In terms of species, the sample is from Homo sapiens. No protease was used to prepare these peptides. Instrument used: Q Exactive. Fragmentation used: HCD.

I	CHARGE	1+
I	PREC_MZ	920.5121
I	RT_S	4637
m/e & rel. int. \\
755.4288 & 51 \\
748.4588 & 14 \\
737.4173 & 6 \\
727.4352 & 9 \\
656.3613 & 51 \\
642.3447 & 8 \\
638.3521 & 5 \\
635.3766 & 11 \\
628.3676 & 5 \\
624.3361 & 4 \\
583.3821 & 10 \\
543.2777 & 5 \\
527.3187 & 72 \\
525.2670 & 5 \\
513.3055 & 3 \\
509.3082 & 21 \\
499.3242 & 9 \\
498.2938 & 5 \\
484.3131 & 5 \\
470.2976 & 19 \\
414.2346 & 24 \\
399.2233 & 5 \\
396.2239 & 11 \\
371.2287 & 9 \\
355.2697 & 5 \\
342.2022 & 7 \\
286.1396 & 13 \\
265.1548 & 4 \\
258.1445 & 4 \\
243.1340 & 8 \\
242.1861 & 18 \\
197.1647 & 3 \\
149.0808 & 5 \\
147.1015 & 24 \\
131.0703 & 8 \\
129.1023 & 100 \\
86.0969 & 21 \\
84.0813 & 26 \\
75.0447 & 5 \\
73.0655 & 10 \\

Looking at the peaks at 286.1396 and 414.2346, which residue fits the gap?
It works out to 128.0950, which fits lysine (K) (residue mass 128.0950).

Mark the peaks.
y2 +VF 265.1548
y5 +KIE 635.3766
y6 +I 748.4588
b3 +GDI 286.1396
b4 +K 414.2346
b5 +I 527.3187
b6 +E 656.3613
b7 +V 755.4288
b4-H2O 396.2239
b5-H2O 509.3082
b6-H2O 638.3521
b7-H2O 737.4173
a3 258.1445
a5 499.3242
a6 628.3676
a7 727.4352
int IK 242.1861
int IE 243.1340
int IEV 342.2022
int IKI 355.2697
int KIE 371.2287
int DIKI 470.2976
int IKIE 484.3131
K-NH3 immonium 84.0813
L/I immonium 86.0969

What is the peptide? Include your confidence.
1. GDIKIEVF (very high)

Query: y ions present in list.
y2, y5 and y6.

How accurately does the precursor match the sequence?
The error is +3.6 ppm relative to the theoretical m/z of 920.5088.

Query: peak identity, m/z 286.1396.
m/z 286.1396 corresponds to b3, i.e. the first 3 residues (GDI), charge 1+.

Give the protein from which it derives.
Peptidyl-prolyl cis-trans isomerase-like 3 (PPIL3, Q9H2H8), residues 10 to 17.